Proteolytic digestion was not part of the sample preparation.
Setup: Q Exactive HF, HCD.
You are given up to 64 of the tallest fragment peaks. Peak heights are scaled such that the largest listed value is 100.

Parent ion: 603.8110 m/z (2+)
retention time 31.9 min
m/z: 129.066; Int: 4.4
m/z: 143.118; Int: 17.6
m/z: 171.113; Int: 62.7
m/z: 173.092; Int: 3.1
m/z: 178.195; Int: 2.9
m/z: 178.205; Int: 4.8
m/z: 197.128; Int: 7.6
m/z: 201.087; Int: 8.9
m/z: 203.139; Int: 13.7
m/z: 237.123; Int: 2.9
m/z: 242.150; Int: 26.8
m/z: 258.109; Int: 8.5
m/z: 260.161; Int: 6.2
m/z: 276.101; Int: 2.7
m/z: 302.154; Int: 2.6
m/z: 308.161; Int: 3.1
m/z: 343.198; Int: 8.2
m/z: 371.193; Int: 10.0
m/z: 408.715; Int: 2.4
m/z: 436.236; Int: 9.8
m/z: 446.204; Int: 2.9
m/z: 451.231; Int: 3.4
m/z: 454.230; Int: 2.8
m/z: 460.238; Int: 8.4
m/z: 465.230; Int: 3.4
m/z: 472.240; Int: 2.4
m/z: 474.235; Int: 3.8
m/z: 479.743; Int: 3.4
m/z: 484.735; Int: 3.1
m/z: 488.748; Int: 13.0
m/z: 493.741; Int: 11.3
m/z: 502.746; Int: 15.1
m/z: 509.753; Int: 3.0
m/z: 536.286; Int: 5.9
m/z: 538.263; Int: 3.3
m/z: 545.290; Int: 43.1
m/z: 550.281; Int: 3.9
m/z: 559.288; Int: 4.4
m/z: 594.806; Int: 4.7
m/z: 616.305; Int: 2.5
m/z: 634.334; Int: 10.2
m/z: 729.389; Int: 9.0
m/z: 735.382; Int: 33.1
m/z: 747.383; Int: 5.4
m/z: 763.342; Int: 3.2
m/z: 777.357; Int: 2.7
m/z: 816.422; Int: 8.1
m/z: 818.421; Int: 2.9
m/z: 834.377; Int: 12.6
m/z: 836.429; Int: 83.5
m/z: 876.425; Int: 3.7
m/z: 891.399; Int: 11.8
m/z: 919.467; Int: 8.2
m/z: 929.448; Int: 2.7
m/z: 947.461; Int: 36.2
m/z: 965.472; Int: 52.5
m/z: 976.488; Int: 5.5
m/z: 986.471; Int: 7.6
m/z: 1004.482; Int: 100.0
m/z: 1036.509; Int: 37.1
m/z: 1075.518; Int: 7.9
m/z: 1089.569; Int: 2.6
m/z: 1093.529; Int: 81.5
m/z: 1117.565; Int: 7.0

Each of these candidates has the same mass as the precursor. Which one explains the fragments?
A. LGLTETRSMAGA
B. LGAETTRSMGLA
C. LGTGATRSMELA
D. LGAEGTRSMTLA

The peptide is LGAETTRSMGLA (B).

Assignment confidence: very high, 99%
Explained peaks: 1004.48 b10, 836.43 y8, 1093.53 y11, 171.11 b2, 965.47 y9, 1036.51 y10, 947.46 b9, 735.38 y7, 242.15 b3, 143.12 a2, 502.75 b10(2+), 203.14 y2, 493.74 b10-H2O(2+), 634.33 y6, 371.19 b4, 729.39 b7, 201.09 AE internal, 258.11 GAE internal, 343.20 a4, 919.47 a9, 816.42 b8, 1075.52 y11-H2O, 986.47 b10-H2O, 1117.57 b11, 260.16 y3, 976.49 a10, 594.81 prec-H2O(2+), 559.29 b11(2+), 129.07 GA internal, 550.28 b11-H2O(2+), 474.24 b9(2+), 465.23 b9-H2O(2+), 538.26 y11-H2O(2+), 173.09 AE-CO internal, 509.75 y10-H2O(2+), 818.42 y8-H2O, 454.23 b5-H2O, 929.45 b9-H2O, 276.10 SMG internal, 1089.57 a11, 302.15 MGL internal, 408.72 b8(2+), 472.24 b5